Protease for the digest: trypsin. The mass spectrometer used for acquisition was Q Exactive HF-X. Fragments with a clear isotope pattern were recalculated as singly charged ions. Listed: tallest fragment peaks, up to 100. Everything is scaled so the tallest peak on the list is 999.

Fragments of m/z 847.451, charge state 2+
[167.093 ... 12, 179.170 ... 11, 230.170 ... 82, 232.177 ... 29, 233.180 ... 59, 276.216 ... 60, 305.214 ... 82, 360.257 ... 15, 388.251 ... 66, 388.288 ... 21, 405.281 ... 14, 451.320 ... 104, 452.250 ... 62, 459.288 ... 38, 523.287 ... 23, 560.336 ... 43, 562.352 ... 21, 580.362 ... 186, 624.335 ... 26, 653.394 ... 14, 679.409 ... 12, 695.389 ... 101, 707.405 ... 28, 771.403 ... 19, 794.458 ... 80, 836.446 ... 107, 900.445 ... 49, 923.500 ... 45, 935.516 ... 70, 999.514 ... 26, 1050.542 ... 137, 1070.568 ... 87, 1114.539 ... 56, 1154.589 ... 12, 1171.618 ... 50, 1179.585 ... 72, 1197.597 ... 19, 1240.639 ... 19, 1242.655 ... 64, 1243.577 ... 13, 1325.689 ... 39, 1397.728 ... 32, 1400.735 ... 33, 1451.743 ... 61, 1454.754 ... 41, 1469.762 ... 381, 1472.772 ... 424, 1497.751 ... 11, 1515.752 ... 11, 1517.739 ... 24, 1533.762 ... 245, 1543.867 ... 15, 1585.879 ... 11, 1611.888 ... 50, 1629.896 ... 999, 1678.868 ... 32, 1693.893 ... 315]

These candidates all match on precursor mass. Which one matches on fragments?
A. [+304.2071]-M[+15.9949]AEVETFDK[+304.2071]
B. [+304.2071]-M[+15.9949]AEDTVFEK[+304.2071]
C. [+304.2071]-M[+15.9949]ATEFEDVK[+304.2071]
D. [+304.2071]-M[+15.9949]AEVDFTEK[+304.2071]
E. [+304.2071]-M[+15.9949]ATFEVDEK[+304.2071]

The answer is E, [+304.2071]-M[+15.9949]ATFEVDEK[+304.2071]. In terms of matched b and y ions, the counts are 6 for A, 8 for B, 10 for C, 8 for D and 16 for E.

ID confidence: 99%
Fragment matches:
prec: 1693.893
y_2: 580.362
b_7-CH4SO: 1050.542
b_5-CH4SO: 836.446
y_1: 451.320
y_3: 695.389
y_6: 1070.568
tag ion: 305.214
y_4: 794.458
b_8-CH4SO: 1179.585
b_6-CH4SO: 935.516
y_8: 1242.655
b_1: 452.250
b_7: 1114.539
y_7: 1171.618
b_5: 900.445
y_5: 923.500
b_3-CH4SO: 560.336
b_2-CH4SO: 459.288
b_4-CH4SO: 707.405
b_6: 999.514
b_3: 624.335
b_2: 523.287
y_2-H2O: 562.352
b_4: 771.403
b_8: 1243.577
y_7-NH3: 1154.589